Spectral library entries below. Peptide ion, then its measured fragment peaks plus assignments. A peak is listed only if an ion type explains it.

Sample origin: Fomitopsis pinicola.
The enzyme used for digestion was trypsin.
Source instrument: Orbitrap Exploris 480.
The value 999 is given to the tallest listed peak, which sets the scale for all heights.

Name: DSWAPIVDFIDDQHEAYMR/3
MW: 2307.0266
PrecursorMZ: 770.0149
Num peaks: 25
120.081 201 immonium F
136.076 191 immonium Y
159.092 999 immonium W
169.097 91 int(AP)
175.119 194 y1
183.150 540 int(PI-CO)
211.145 454 int(PI)
371.136 372 b3-H2O
389.147 179 b3
425.240 156 int(PIVD)
442.180 99 b4-H2O
540.258 150 y4
669.299 99 y5
806.356 114 y6
819.869 173 y13²⁺
820.368 273 b14²⁺
924.935 145 y15²⁺
934.403 117 y7
1049.447 159 y8
1164.474 262 y9
1277.542 135 y10
1424.624 152 y11
1539.654 172 y12
1540.653 186 y12 isotope
1639.766 91 b14
ID confidence: 0.99

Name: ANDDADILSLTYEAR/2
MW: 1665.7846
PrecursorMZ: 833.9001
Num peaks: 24
158.092 69 a2
169.061 87 b2-NH3
175.120 183 y1
186.088 193 b2
246.157 194 y2
284.089 97 b3-NH3
301.115 130 b3
345.106 77 int(NDD)
398.133 91 b4-H2O
399.117 87 b4-NH3
416.143 129 b4
417.126 157 int(DDAD)
538.262 137 y4
585.188 110 b6-NH3
602.203 108 b6
639.310 329 y5
752.395 178 y6
839.425 724 y7
952.509 999 y8
1065.587 400 y9
1180.617 418 y10
1251.647 194 y11
1366.676 153 y12
1481.696 155 y13
ID confidence: 0.99

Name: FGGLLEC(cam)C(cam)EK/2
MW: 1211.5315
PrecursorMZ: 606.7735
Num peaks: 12
120.081 999 immonium F
129.102 309 y1-H2O
133.043 143 immonium C(cam)
147.113 152 y1
177.102 132 a2
205.097 207 b2
228.136 115 int(GGL)
262.119 460 b3
436.188 185 y3
596.220 243 y4
725.260 240 y5
838.345 421 y6
ID confidence: 0.99

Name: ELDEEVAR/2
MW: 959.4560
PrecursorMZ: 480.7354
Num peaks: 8
175.119 557 y1
215.139 694 a2
225.123 251 b2-H2O
246.157 380 y2
345.224 262 y3
474.271 401 y4
603.311 375 y5
718.335 999 y6
ID confidence: 0.99